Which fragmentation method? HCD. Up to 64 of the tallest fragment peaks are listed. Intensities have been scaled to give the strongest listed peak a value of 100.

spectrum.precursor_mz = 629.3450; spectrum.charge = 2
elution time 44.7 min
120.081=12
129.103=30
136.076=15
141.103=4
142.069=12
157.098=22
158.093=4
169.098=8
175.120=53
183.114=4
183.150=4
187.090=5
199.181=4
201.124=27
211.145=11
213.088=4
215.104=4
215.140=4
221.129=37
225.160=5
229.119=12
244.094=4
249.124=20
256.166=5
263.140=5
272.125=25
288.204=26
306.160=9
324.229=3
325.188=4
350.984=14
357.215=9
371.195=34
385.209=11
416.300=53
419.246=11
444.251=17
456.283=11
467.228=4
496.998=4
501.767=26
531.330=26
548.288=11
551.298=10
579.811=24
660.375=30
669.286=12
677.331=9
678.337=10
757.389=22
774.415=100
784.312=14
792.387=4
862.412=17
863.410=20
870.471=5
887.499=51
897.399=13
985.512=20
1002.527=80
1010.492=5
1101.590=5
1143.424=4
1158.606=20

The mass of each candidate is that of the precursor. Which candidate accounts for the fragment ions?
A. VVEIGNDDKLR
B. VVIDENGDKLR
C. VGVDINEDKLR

VGVDINEDKLR, labeled C.

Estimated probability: 99%
Annotation: 774.42 y6, 1002.53 y8, 175.12 y1, 416.30 y3, 887.50 y7, 371.20 b4, 660.38 y5, 129.10 a2, 201.12 int. DI-CO, 531.33 y4, 288.20 y2, 501.77 y8++, 272.13 int. GVD, 579.81 y10++, 757.39 y6-NH3, 157.10 b2, 1158.61 y10, 444.25 y7++, 229.12 int. DI, 385.21 int. GVDI, 551.30 y9++, 357.22 int. DKL, 256.17 b3, 870.47 y7-NH3, 1101.59 y9, 244.09 int. NE, 158.09 y1-NH3, 215.10 int. VD